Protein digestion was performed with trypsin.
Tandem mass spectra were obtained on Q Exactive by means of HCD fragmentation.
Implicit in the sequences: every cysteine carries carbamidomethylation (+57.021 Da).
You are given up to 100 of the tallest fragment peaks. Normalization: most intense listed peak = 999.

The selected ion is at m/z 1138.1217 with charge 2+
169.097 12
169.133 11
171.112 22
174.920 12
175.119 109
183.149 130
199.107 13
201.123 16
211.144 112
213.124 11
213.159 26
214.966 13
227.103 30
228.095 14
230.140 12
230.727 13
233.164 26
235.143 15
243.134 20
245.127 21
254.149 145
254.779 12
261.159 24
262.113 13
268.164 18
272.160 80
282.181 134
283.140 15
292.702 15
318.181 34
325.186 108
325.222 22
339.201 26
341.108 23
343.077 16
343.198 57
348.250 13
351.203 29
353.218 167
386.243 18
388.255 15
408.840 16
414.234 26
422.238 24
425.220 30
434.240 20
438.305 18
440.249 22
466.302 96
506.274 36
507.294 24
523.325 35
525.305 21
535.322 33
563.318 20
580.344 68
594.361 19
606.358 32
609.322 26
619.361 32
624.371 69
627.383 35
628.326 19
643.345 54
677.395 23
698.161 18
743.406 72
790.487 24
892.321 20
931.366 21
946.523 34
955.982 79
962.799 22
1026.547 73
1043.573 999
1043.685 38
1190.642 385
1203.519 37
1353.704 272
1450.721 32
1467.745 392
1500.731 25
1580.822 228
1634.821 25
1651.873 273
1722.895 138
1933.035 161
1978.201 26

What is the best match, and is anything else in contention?
GLTAPLAALNYFPPMVISMIR
How sure: near certain

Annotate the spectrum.
y1 175.119
y4 506.274
y5 619.361
y8 946.523
y9 1043.573
y10 1190.642
y11 1353.704
y12 1467.745
y13 1580.822
y14 1651.873
y15 1722.895
y17 1933.035
b2 171.112
b3 272.160
b4 343.198
b5 440.249
b7 624.371
y9-NH3 1026.547
y12-NH3 1450.721
b3-H2O 254.149
b4-H2O 325.186
b5-H2O 422.238
b6-H2O 535.322
b7-H2O 606.358
b8-H2O 677.395
b9-H2O 790.487
int(AP) 169.097
int(PL-CO) 183.149
int(IS) 201.123
int(PL) 211.144
int(VI) 213.159
int(FP) 245.127
int(APL) 282.181
int(APLA) 353.218
int(PPMV) 425.220
int(PLAAL) 466.302
int(PLAALN) 580.344